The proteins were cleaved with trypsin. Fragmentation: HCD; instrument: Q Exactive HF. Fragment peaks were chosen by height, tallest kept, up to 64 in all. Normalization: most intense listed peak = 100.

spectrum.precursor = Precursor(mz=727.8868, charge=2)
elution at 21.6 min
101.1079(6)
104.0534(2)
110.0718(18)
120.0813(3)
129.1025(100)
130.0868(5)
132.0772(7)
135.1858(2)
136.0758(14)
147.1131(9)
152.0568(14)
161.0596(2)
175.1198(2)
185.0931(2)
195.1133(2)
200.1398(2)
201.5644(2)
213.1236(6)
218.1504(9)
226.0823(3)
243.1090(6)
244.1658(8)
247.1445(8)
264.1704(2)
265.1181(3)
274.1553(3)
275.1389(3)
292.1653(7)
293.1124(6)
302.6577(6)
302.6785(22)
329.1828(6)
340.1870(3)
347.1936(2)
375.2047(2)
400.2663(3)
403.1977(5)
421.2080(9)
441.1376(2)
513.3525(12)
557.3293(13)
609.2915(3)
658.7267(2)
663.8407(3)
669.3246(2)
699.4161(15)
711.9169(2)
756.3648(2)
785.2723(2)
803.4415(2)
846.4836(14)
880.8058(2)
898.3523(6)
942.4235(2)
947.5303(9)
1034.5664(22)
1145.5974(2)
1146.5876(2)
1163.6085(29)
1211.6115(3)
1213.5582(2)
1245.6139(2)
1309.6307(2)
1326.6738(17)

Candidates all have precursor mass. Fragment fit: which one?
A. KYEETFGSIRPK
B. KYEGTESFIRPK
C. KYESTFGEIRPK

Option C, KYESTFGEIRPK. Number of matched b and y ions: 12 for A, 12 for B and 17 for C.

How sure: 0.99
Peak annotations:
y1	147.11
y2	244.17
y3	400.27
y4	513.35
y6	699.42
y7	846.48
y8	947.53
y9	1034.57
y10	1163.61
y11	1326.67
y11(2+)	663.84
b2	292.17
b3	421.21
b5	609.29
b6	756.36
b8	942.42
b10	1211.61
y1-18	129.10
y1-17	130.09
y10-18	1145.60
y10-17	1146.59
b2-18	274.16
b2-17	275.14
b3-18	403.20
a1	101.11
a2	264.17
internal YE-28	265.12
internal YE	293.11
F immonium	120.08
Y immonium	136.08